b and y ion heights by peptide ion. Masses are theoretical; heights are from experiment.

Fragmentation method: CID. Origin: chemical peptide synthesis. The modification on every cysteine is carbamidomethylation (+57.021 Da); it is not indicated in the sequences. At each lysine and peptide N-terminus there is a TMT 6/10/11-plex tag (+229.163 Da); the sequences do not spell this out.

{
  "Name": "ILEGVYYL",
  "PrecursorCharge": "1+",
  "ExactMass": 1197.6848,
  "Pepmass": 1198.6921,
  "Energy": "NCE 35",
  "mz_values": [343.254, 456.338, 458.229, 557.297, 585.381, 614.318, 642.402, 741.471, 743.361, 856.445, 904.534, 1067.597],
  "intensity_values": [9, 23, 1, 5, 45, 2, 61, 100, 6, 2, 78, 31],
  "annotation": ["b1", "b2", "y3", "y4", "b3", "y5", "b4", "b5", "y6", "y7", "b6", "b7"]
}

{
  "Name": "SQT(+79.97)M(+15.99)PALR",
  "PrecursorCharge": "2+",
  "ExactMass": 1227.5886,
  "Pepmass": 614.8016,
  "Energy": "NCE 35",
  "mz_values": [175.119, 288.203, 317.202, 359.240, 445.261, 456.293, 603.328, 626.275, 773.310, 784.342, 912.401, 941.400, 1054.484],
  "intensity_values": [3, 4, 5, 2, 10, 82, 100, 4, 20, 1, 2, 5, 12],
  "annotation": ["y1", "y2", "b1", "y3", "b2", "y4", "y5", "b3", "b4", "y6", "y7", "b6", "b7"]
}

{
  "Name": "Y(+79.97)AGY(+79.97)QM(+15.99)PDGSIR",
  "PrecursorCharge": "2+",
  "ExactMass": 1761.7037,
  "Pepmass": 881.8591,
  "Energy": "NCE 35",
  "mz_values": [288.203, 322.672, 375.235, 432.257, 473.200, 544.237, 547.283, 581.734, 601.258, 610.244, 644.336, 645.763, 791.372, 844.288, 919.430, 972.347, 1119.382, 1162.460, 1216.435, 1219.481, 1290.518, 1331.462, 1388.483, 1475.515, 1588.599],
  "intensity_values": [4, 1, 4, 100, 28, 13, 4, 1, 6, 1, 56, 15, 29, 17, 6, 29, 38, 5, 3, 9, 15, 68, 5, 2, 5],
  "annotation": ["y2", "y6 2+", "y3", "y4", "b1", "b2", "y5", "y9 2+", "b3", "y10 2+", "y6", "y11 2+", "y7", "b4", "y8", "b5", "b6", "y9", "b7", "y10", "y11", "b8", "b9", "b10", "b11"]
}

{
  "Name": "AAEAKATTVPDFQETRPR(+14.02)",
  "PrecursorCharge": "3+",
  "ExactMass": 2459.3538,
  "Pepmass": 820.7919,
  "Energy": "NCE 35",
  "mz_values": [272.172, 286.187, 301.207, 336.693, 372.244, 400.722, 442.288, 465.295, 474.257, 500.813, 501.287, 531.770, 543.336, 551.337, 572.324, 580.296, 601.861, 629.831, 651.395, 672.379, 680.354, 699.922, 730.878, 757.435, 766.397, 800.437, 830.969, 894.998, 929.582, 945.026, 947.506, 959.520, 980.544, 1000.619, 1010.044, 1045.066, 1062.533, 1080.584, 1088.094, 1101.667, 1136.620, 1159.585, 1202.714, 1258.654, 1301.783, 1359.702, 1513.863],
  "intensity_values": [7, 8, 5, 3, 5, 2, 1, 17, 100, 9, 17, 1, 15, 22, 9, 17, 59, 14, 56, 4, 6, 9, 5, 85, 5, 57, 3, 10, 7, 5, 31, 26, 25, 6, 6, 5, 3, 11, 13, 3, 4, 30, 7, 4, 14, 4, 26],
  "annotation": ["y4 2+", "y2", "b1", "y5 2+", "b2", "y6 2+", "y3", "b5 2+", "y7 2+", "b6 2+", "b3", "y8 2+", "y4", "b7 2+", "b4", "y9 2+", "b8 2+", "y10 2+", "b9 2+", "y5", "y11 2+", "b10 2+", "y12 2+", "b11 2+", "y13 2+", "y6", "b12 2+", "b13 2+", "b5", "y14 2+", "y7", "b14 2+", "y15 2+", "b6", "b15 2+", "y16 2+", "y8", "y17 2+", "b16 2+", "b7", "b17 2+", "y9", "b8", "y10", "b9", "y11", "b11"]
}

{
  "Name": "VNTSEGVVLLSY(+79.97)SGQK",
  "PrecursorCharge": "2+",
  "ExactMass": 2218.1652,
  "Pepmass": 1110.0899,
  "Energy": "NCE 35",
  "mz_values": [329.239, 376.276, 443.282, 504.334, 544.329, 561.356, 602.812, 631.361, 648.388, 652.347, 701.881, 730.392, 760.404, 817.425, 838.429, 891.417, 916.494, 945.974, 978.450, 1015.562, 1091.534, 1128.646, 1204.618, 1241.730, 1303.686, 1328.762, 1402.754, 1459.776, 1571.792, 1588.818, 1658.824, 1675.851, 1776.898, 1843.904, 1890.941],
  "intensity_values": [5, 43, 15, 5, 18, 11, 6, 11, 20, 3, 8, 10, 47, 30, 3, 23, 80, 10, 74, 100, 86, 43, 62, 46, 42, 11, 3, 41, 8, 3, 5, 8, 2, 36, 11],
  "annotation": ["b1", "y1", "b2", "y2", "b3", "y3", "y8 2+", "b4", "y4", "y9 2+", "y10 2+", "y11 2+", "b5", "b6", "y13 2+", "y5", "b7", "y15 2+", "y6", "b8", "y7", "b9", "y8", "b10", "y9", "b11", "y10", "y11", "b12", "y12", "b13", "y13", "y14", "b15", "y15"]
}

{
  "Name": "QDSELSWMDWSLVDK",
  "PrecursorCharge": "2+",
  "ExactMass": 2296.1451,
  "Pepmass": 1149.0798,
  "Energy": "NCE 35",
  "mz_values": [358.229, 376.276, 473.256, 491.303, 560.288, 590.371, 689.330, 703.455, 704.860, 790.487, 802.414, 804.918, 889.446, 912.956, 970.469, 976.567, 1075.526, 1091.593, 1206.566, 1222.634, 1321.593, 1408.713, 1495.745, 1507.672, 1594.704, 1608.829, 1707.789, 1737.872, 1806.857, 1824.904, 1921.884, 1939.931],
  "intensity_values": [3, 43, 38, 17, 8, 11, 34, 11, 6, 18, 27, 4, 25, 2, 3, 100, 16, 30, 17, 20, 89, 13, 21, 12, 6, 12, 4, 3, 10, 16, 26, 5],
  "annotation": ["b1", "y1", "b2", "y2", "b3", "y3", "b4", "y4", "y9 2+", "y5", "b5", "y11 2+", "b6", "y13 2+", "y14 2+", "y6", "b7", "y7", "b8", "y8", "b9", "y9", "y10", "b10", "b11", "y11", "b12", "y12", "b13", "y13", "b14", "y14"]
}

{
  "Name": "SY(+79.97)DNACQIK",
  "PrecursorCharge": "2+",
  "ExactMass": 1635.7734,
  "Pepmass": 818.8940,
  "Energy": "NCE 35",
  "mz_values": [317.202, 376.276, 489.360, 560.232, 617.418, 660.796, 675.259, 777.449, 789.302, 848.486, 860.339, 962.529, 1020.370, 1077.556, 1148.428, 1261.512, 1320.586],
  "intensity_values": [3, 53, 23, 3, 13, 1, 100, 18, 24, 14, 15, 80, 11, 6, 18, 29, 4],
  "annotation": ["b1", "y1", "y2", "b2", "y3", "y8 2+", "b3", "y4", "b4", "y5", "b5", "y6", "b6", "y7", "b7", "b8", "y8"]
}

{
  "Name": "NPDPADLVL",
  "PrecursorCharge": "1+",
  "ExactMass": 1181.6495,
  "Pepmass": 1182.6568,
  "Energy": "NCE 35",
  "mz_values": [344.213, 441.266, 556.293, 627.371, 724.383, 742.398, 839.451, 952.494, 1051.562],
  "intensity_values": [5, 2, 87, 3, 5, 1, 100, 34, 62],
  "annotation": ["b1", "b2", "b3", "y6", "b5", "y7", "y8", "b7", "b8"]
}

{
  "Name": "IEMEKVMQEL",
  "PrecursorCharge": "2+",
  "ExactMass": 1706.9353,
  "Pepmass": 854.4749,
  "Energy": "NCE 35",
  "mz_values": [343.254, 389.203, 472.297, 520.244, 545.323, 553.310, 594.857, 603.337, 618.830, 619.312, 660.377, 683.351, 724.406, 732.380, 788.928, 976.570, 1089.638, 1105.612, 1188.706, 1236.653, 1319.747, 1365.696, 1447.805],
  "intensity_values": [11, 2, 13, 1, 19, 2, 29, 8, 4, 3, 51, 6, 53, 17, 100, 14, 6, 8, 7, 13, 7, 18, 1],
  "annotation": ["b1", "y3", "b2", "y4", "b5 2+", "y7 2+", "b6 2+", "b3", "y8 2+", "y5", "b7 2+", "y9 2+", "b8 2+", "b4", "b9 2+", "y6", "b5", "y7", "b6", "y8", "b7", "y9", "b8"]
}

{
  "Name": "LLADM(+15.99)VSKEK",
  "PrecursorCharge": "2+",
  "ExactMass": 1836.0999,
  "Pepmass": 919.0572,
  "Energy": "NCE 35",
  "mz_values": [598.360, 642.402, 949.608, 1195.712],
  "intensity_values": [50, 100, 25, 50],
  "annotation": ["y6 2+", "b4", "y4", "y6"]
}

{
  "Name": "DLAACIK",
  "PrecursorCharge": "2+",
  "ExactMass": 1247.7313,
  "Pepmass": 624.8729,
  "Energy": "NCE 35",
  "mz_values": [345.197, 376.276, 458.281, 489.360, 529.318, 600.355, 649.390, 720.428, 760.386, 791.465, 873.470, 904.549],
  "intensity_values": [100, 71, 59, 37, 88, 56, 61, 92, 45, 91, 35, 82],
  "annotation": ["b1", "y1", "b2", "y2", "b3", "b4", "y3", "y4", "b5", "y5", "b6", "y6"]
}